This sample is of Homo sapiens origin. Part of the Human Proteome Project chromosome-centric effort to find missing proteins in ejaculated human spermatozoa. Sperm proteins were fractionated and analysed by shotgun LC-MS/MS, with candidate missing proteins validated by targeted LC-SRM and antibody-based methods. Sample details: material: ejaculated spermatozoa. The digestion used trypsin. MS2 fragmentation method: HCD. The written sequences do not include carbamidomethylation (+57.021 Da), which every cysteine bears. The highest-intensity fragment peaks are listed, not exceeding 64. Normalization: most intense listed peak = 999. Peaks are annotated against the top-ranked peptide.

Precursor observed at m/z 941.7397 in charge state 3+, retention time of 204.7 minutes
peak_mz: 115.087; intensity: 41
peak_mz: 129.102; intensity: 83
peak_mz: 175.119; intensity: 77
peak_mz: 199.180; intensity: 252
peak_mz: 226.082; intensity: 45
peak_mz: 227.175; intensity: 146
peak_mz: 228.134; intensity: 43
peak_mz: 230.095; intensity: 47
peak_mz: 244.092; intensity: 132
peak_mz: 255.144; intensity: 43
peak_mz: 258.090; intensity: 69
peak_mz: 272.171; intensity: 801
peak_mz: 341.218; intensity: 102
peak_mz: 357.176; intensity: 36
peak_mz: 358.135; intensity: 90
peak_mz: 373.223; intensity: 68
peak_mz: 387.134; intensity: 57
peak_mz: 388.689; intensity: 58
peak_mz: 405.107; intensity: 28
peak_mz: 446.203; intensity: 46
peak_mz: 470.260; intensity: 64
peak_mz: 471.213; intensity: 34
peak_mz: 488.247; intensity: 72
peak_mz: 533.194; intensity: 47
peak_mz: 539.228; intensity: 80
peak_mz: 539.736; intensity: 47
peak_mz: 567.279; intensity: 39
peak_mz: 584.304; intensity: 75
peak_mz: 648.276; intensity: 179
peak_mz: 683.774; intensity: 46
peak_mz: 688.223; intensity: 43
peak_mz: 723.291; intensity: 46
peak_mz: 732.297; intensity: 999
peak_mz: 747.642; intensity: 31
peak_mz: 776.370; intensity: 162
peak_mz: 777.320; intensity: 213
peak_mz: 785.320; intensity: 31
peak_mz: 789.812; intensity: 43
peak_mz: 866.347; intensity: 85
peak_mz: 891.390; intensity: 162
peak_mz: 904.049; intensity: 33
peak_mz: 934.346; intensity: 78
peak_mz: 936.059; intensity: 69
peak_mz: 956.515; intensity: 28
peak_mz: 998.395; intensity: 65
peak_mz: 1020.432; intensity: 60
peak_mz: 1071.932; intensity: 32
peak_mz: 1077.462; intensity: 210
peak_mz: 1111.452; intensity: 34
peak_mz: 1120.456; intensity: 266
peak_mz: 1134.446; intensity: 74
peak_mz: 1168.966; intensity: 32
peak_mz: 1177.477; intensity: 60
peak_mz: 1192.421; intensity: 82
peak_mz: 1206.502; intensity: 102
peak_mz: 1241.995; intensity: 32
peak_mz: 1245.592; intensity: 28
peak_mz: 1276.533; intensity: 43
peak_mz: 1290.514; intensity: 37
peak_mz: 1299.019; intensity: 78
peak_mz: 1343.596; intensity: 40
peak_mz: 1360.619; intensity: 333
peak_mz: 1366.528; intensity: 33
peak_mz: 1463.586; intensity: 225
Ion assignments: 175.119 -> y1, 272.171 -> y2, 488.247 -> y4, 648.276 -> y5, 776.370 -> y6, 388.689 -> y6^2, 891.390 -> y7, 446.203 -> y7^2, 1020.432 -> y8, 1077.462 -> y9, 1206.502 -> y10, 1366.528 -> y11, 683.774 -> y11^2, 1463.586 -> y12, 732.297 -> y12^2, 789.812 -> y13^2, 934.346 -> y15^2, 998.395 -> y16^2, 1071.932 -> y17^2, 1120.456 -> y18^2, 1177.477 -> y19^2, 1241.995 -> y20^2, 1299.019 -> y21^2, 866.347 -> y21^3, 904.049 -> y22^3, 227.175 -> b2, 341.218 -> b3, 470.260 -> b4, 584.304 -> b5, 956.515 -> b8, 1245.592 -> b10, 1360.619 -> b11, 255.144 -> y2-17, 723.291 -> y12-18^2, 1111.452 -> y18-18^2, 1168.966 -> y19-17^2, 1290.514 -> y21-17^2, 567.279 -> b5-17, 1343.596 -> b11-17, 199.180 -> a2, 936.059 -> p-17^3, 226.082 -> internal NE-18, 228.134 -> internal LN, 230.095 -> internal PC-28, 244.092 -> internal NE, 258.090 -> internal PC, 357.176 -> internal LNE, 358.135 -> internal NEN, 373.223 -> internal PFK, 387.134 -> internal PCE, 405.107 -> internal CED, 688.223 -> internal PCEGEN(+0.98), 777.320 -> internal PFKCED
Best hit: LLNENPFKCEDPCEGEN(+0.98)KCSEPR - very high
Monoisotopic mass: 2822.1946 Da
Error: +1.0 ppm
Protein: A-kinase anchor protein 4 (AKAP4, Q5JQC9)
Protein positions: 637-659
Organism: Homo sapiens
Precursor neutral mass: 2822.197 Da